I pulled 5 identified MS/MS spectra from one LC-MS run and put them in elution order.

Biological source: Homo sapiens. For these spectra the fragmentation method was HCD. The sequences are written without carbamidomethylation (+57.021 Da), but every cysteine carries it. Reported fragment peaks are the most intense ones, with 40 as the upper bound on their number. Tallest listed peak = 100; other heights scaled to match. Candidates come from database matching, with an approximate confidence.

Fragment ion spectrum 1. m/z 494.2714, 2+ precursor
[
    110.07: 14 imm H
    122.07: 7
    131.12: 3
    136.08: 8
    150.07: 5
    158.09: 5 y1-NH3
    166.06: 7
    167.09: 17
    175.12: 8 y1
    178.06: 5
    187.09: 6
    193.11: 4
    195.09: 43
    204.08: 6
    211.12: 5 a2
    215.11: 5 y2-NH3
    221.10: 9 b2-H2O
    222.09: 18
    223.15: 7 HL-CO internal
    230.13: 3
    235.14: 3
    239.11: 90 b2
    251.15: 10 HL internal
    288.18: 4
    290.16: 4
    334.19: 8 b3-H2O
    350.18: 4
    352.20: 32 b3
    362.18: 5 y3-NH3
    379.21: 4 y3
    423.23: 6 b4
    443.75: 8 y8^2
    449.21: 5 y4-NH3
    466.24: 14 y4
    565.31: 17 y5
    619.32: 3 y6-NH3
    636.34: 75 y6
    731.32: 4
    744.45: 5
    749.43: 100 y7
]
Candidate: THLAVSFGR (firm)
Formula: C44H70N14O12 | Monoisotopic mass: 986.5298 Da | Residues the ladder does not order: F7-G8

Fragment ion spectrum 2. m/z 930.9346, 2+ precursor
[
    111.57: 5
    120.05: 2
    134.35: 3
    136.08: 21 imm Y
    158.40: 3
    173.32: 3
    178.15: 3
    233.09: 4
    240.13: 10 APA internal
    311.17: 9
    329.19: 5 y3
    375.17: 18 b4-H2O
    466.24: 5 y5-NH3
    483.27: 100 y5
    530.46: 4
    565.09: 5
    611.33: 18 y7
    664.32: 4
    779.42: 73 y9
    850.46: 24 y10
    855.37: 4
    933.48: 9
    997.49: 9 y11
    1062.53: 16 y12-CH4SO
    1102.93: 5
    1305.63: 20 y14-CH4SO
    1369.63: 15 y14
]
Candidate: AAYSVGWEM(ox)APAGAPGPGR (good)
Formula: C82H121N23O25S | Monoisotopic mass: 1859.8625 Da | Residues the ladder does not order: A1-V5, G6-E8, P11-A12, G13-A14, P15-G16, P17-R19

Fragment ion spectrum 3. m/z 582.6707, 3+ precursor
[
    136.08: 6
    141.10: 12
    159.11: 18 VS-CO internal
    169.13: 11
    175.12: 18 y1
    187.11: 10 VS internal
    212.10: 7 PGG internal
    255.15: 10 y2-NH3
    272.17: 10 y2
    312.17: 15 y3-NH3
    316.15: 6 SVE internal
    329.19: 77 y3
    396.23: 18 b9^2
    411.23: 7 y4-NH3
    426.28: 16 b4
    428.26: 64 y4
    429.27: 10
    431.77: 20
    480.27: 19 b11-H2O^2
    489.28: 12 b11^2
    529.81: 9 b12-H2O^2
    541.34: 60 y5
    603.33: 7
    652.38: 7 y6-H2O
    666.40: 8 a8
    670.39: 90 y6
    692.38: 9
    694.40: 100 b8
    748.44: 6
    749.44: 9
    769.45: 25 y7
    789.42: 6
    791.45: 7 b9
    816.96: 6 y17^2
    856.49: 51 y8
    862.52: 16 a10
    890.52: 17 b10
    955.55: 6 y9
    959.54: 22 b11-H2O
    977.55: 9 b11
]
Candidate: LGVRPGGGPVSVELVGPR (firm)
Formula: C77H132N24O22 | Monoisotopic mass: 1744.9948 Da | Residues the ladder does not order: G2-R4, P5-G8

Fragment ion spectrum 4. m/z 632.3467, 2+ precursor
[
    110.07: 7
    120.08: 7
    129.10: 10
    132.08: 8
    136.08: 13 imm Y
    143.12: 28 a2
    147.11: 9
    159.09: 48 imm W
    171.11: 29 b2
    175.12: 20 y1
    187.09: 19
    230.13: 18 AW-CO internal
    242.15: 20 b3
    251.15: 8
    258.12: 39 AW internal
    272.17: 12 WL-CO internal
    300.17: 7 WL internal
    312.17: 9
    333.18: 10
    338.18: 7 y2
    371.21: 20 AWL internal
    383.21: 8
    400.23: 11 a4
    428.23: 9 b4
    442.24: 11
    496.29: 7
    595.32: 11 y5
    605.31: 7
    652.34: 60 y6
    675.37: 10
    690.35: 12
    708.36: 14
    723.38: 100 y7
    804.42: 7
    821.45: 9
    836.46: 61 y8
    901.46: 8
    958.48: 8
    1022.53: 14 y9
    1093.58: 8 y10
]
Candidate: AVAWLAGGTVYR (firm)
Formula: C59H90N16O15 | Monoisotopic mass: 1262.6772 Da | Residues the ladder does not order: A1-V2, G8-V10

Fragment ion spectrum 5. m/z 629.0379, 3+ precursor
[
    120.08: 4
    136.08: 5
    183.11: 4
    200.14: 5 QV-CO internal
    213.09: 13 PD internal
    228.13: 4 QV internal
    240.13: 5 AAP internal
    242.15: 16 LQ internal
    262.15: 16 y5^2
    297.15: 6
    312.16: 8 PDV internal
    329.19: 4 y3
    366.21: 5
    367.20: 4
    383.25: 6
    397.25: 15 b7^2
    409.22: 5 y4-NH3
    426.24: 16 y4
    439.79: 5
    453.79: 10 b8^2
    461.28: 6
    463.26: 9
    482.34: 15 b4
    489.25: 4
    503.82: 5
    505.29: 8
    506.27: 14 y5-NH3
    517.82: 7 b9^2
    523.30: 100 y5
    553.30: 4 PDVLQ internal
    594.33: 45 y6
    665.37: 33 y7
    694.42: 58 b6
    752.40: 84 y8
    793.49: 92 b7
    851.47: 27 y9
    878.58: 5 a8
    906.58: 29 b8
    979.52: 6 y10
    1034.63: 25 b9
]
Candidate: LRVLPDVLQVSAAPPGPR (firm)
Formula: C85H145N25O23 | Monoisotopic mass: 1884.0945 Da | Residues the ladder does not order: L1-L4, P5-D6, G16-R18